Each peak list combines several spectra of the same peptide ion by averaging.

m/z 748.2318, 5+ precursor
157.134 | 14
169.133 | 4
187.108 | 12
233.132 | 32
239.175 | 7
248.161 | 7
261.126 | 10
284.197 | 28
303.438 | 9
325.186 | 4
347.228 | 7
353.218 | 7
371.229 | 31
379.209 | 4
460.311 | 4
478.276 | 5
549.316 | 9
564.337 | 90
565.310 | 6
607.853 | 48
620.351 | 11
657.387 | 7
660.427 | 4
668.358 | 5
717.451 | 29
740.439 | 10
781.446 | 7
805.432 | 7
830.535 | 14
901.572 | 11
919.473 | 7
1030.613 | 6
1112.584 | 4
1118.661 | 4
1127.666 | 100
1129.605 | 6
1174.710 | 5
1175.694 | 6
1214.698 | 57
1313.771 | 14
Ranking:
#1 M(+15.99)LPTQLVNVKAFKPASTNKIALLLPLNGQAAVFGR | uncertain, 60%
#2 something else | uncertain, 40%
Fragment matches:
- 233.132: a(2)
- 261.126: b(2)
- 379.209: y(3)
- 478.276: y(4)
- 549.316: y(5)
- 565.310: y(11)(2+)
- 620.351: y(6)
- 805.432: y(8)
- 919.473: y(9)
- 1112.584: y(11)-NH3
- 1129.605: y(11)

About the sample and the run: The sample material stems from Escherichia coli. Fragmentation mode: HCD.